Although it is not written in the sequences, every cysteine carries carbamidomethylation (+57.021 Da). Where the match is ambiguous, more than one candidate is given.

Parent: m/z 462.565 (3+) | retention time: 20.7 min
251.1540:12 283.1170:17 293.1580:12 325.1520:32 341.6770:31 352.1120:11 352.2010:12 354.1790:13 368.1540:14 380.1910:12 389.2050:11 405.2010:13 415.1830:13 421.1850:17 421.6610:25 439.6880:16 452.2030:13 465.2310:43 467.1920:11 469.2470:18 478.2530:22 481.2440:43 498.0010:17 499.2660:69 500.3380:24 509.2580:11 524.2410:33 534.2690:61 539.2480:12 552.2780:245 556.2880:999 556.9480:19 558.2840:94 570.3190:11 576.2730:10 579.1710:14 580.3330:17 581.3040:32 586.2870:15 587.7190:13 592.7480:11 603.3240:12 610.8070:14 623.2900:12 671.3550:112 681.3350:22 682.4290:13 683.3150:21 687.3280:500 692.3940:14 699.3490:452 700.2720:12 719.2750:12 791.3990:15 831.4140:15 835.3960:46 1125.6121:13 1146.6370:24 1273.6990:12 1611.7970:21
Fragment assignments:
- 499.27: y5
- 556.29: y6 +G
- 687.33: y7 +M
- 251.15: b2 +LH
- 380.19: b3 +E
- 481.24: b4 +T
- 552.28: b5 +A
- 699.35: b6 +F
- 534.27: b5-H2O
- 681.34: b6-H2O
- 352.20: a3
- 671.36: a6
- 325.15: int GN(-nh3)GL
ID: LHETAFMGN(-nh3)GLGR (fair)

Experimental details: The origin of the sample is Phytophthora nicotianae. Flagella and cell bodies separated, membrane proteins enriched (Mem-PER kit), SDS-PAGE gel bands trypsin-digested, C18 desalted; nanoElute C18 Aurora column, timsTOF Pro, positive DDA-PASEF, PEAKS label-free quantification. The sample: material: zoospore flagella membrane fraction; time: zoospore stage; medium: V8 liquid medium, then 2% water agar for 7 days, zoospores released in water; extract: membrane-enriched (Mem-PER), SDS-PAGE gel band in-gel tryptic digest. Cleaved with trypsin. Spectrometer: timsTOF Pro.